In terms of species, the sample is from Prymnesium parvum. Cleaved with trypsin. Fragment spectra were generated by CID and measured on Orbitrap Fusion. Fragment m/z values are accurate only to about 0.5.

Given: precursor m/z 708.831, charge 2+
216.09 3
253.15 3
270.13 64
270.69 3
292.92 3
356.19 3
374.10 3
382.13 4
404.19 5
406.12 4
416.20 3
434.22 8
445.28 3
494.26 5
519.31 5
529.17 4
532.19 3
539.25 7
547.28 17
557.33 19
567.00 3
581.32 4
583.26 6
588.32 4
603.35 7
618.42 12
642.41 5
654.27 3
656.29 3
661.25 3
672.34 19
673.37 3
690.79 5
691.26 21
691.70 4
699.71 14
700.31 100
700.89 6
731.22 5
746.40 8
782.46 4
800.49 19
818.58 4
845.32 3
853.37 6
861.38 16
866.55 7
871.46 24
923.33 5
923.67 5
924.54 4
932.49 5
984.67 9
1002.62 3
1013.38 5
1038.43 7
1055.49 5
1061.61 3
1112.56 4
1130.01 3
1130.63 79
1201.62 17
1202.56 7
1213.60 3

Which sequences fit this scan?
SKYDGSFIDAEGK
ID confidence: 0.99

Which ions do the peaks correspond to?
  216.09 b2
  404.19 y4
  494.26 b4
  519.31 y5
  700.31 p-H2O 2+
  866.55 y8
  1013.38 b9
  1038.43 y10
  1201.62 y11
  1202.56 y11 iso1
  1213.60 b11

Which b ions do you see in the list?
b2, b4, b9 and b11.

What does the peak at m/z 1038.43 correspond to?
It is y10 at m/z 1038.43: the last 10 residues (DGSFIDAEGK), charge 1+.